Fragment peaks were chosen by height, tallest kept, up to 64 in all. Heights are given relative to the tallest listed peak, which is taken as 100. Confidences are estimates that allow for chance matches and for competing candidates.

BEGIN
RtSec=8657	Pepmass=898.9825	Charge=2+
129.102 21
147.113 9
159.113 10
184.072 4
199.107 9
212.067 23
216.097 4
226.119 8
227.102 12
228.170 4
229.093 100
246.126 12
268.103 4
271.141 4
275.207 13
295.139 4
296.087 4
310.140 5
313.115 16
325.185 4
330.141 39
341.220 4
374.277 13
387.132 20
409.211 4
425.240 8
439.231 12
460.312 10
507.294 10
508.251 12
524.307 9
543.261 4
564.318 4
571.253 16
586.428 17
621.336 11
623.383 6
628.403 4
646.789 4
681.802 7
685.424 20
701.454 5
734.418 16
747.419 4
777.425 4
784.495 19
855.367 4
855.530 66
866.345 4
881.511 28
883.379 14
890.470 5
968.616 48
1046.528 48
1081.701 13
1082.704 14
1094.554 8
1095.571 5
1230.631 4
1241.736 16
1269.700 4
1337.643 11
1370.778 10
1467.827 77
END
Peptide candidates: {"NNTPEC(+57.02)LAPVDLVVKK": 0.99}
Elemental formula: C78H133N21O25S
Error: +0.1 ppm
Share of listed intensity explained: 58%
Bonds covered: 11 of 15
Source protein: Abasic site processing protein HMCES (HMCES, Q96FZ2)
Position in protein: 261-276
Order taken from the database: A8-V10, L12-V13
Interpreted peaks:
| m/z | ion |
|---|---|
| 129.102 | y1-H2O |
| 147.113 | y1 |
| 199.107 | TP internal |
| 212.067 | b2-NH3 |
| 216.097 | NT internal |
| 227.102 | PE internal |
| 228.170 | VK internal |
| 229.093 | b2 |
| 275.207 | y2 |
| 313.115 | b3-NH3 |
| 330.141 | b3 |
| 374.277 | y3 |
| 387.132 | PEC(+57.02) internal |
| 425.240 | PVDL internal |
| 524.307 | PVDLV internal |
| 571.253 | PEC(+57.02)LA internal |
| 586.428 | y5 |
| 701.454 | y6 |
| 734.418 | y13++ |
| 890.470 | precursor-NH3++ |
| 968.616 | y9 |
| 1081.701 | y10 |
| 1082.704 | y10 iso1 |
| 1241.736 | y11 |
| 1370.778 | y12 |
| 1467.827 | y13 |

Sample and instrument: Organism: Homo sapiens. The sample: strain: HEK293T; material: cells; method: Q Exactive, data-dependent MS/MS. Enzyme used for proteolysis: trypsin. Fragmentation mode: HCD.